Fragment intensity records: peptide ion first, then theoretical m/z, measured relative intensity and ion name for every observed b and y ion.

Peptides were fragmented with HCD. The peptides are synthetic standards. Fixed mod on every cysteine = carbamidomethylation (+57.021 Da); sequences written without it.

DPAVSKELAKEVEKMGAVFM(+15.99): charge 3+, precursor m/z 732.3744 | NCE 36
```
166.053	1000 (y1)
213.087	332 (b2)
284.124	819 (b3)
313.122	753 (y2)
383.193	164 (b4)
412.190	39 (y3)
470.225	49 (b5)
584.814	28 (b11^2)
598.320	42 (b6)
634.348	49 (b12^2)
642.820	24 (y11^2)
727.362	62 (b7)
762.917	30 (b14^2)
799.402	55 (y14^2)
828.437	16 (b15^2)
840.446	48 (b8)
863.449	24 (y15^2)
892.467	44 (b17^2)
906.965	63 (y16^2)
911.483	52 (b9)
928.427	50 (y8)
942.001	33 (b18^2)
992.018	22 (y18^2)
1015.535	17 (b19^2)
1027.495	39 (y9)
1156.538	41 (y10)
```

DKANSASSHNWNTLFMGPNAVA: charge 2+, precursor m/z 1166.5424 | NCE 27
```
315.166	41 (b3)
471.256	254 (y5)
528.278	404 (y6)
587.278	60 (b6)
659.318	271 (y7)
763.853	77 (b14^2)
806.387	259 (y8)
837.387	220 (b15^2)
898.401	137 (b9)
902.907	125 (b16^2)
931.418	150 (b17^2)
1012.444	104 (b10)
1036.966	236 (b19^2)
1072.484	1000 (b20^2)
1122.019	741 (b21^2)
1134.561	105 (y11)
1198.524	102 (b11)
1312.567	94 (b12)
1526.698	73 (b14)
```

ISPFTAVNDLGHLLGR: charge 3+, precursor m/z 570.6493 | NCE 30
```
201.123	273 (b2)
458.309	130 (y4)
547.309	298 (y10^2)
582.828	193 (y11^2)
633.352	1000 (y12^2)
652.389	181 (y6)
706.886	409 (y13^2)
755.412	529 (y14^2)
765.473	208 (y7)
994.543	224 (y9)
```

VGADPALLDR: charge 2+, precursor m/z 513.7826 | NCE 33
```
157.097	261 (b2)
175.119	100 (y1)
228.134	107 (b3)
290.146	29 (y2)
294.179	9 (y5^2)
342.706	270 (y6^2)
343.161	178 (b4)
400.219	27 (y7^2)
403.230	74 (y3)
440.214	7 (b5)
511.251	6 (b6)
516.314	94 (y4)
587.351	106 (y5)
684.404	1000 (y6)
799.431	118 (y7)
870.468	83 (y8)
927.489	268 (y9)
```

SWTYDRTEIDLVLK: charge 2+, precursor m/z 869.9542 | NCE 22
```
147.113	417 (y1)
260.197	866 (y2)
274.119	138 (b2)
359.265	227 (y3)
472.349	963 (y4)
543.830	154 (y9^2)
634.283	258 (b10^2)
653.257	154 (b5)
690.825	480 (b11^2)
740.359	462 (b12^2)
796.901	99 (b13^2)
826.438	97 (y13^2)
1039.448	160 (b8)
1086.652	187 (y9)
1152.532	126 (b9)
1267.559	1000 (b10)
1380.643	296 (b11)
1479.711	743 (b12)
1592.796	495 (b13)
```

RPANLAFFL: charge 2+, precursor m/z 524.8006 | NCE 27
```
132.102	103 (y1)
254.161	3 (b2)
276.666	11 (b5^2)
279.170	359 (y2)
312.185	85 (b6^2)
385.719	118 (b7^2)
426.239	25 (y3)
439.241	12 (b4)
459.253	89 (b8^2)
552.325	42 (b5)
623.362	349 (b6)
770.431	1000 (b7)
917.499	274 (b8)
```